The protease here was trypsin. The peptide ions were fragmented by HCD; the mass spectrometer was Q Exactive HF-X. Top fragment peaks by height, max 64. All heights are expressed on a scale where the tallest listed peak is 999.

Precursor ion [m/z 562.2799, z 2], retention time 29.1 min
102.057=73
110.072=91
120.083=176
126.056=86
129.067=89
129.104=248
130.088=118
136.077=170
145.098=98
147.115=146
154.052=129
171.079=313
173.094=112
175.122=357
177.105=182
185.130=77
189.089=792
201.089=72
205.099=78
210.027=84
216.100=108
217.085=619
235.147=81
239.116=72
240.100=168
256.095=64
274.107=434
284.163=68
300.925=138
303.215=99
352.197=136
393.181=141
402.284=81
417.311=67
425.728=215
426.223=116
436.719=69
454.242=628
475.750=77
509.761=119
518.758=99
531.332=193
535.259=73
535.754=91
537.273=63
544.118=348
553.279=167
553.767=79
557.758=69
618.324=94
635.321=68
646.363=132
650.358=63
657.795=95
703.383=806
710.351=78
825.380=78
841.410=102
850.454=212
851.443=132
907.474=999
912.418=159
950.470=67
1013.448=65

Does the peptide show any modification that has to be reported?
No, none to report.

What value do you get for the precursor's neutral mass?
Applying (m/z − 1.00728) × 2 yields 1122.545 Da.

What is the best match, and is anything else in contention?
SEGFGDEVKR
Certainty: 0.99
Alternative assignments: -

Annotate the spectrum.
imm(E)	102.057
imm(F)	120.083
y1	175.122
internal GF-CO	177.105
a2	189.089
internal GF	205.099
b2	217.085
b3-H2O	256.095
b3	274.107
y2	303.215
y6 2+	352.197
y3	402.284
y7 2+	425.728
y8 2+	454.242
y9-H2O 2+	509.761
y9 2+	518.758
y4	531.332
p-H2O 2+	553.279
p-NH3 2+	553.767
y5	646.363
y6	703.383
y7	850.454
y8	907.474

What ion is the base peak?
m/z 907.474 is identified as y8, representing the last 8 residues (GFGDEVKR), charge 1+.

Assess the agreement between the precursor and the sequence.
The calculated m/z comes out at 562.2726, for an error of +13.1 ppm.